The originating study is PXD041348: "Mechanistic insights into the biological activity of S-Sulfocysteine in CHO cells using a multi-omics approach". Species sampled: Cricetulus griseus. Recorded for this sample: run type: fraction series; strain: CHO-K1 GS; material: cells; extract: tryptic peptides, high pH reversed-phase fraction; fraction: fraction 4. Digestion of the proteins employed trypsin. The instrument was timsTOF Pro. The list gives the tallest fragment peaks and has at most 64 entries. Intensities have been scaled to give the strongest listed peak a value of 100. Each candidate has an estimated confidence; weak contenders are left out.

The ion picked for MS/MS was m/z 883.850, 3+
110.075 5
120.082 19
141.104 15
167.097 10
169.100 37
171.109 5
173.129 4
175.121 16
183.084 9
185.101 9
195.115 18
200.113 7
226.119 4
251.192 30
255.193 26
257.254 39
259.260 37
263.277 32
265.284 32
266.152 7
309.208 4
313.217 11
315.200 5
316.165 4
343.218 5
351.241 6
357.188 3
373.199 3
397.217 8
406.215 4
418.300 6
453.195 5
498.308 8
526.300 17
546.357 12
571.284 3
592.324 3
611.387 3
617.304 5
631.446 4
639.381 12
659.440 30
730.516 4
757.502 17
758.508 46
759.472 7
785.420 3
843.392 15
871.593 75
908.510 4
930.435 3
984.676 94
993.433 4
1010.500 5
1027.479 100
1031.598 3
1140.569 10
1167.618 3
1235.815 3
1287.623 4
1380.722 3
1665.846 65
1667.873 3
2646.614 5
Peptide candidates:
#1 [+304.2071]-LQLVLLPPALFIPSPENEAQR - confident, 99%
Modified residues: a TMTpro tag on the N-terminus
Calculated monoisotopic mass: 2648.5226 Da
Bonds covered: 13 of 20
Neutral mass: 2648.528 Da
Explained peaks:
175.121 y1+
617.304 y5+
843.392 y7+
930.435 y8+
1027.479 y9+
1140.569 y10+
1287.623 y11+
1665.846 y15+
418.300 b1+
546.357 b2+
659.440 b3+
758.508 b4+
871.593 b5+
984.676 b6+
357.188 y3-NH3+
631.446 a3+
730.516 a4+
266.152 PPA internal
526.300 PPALF internal
120.082 immonium F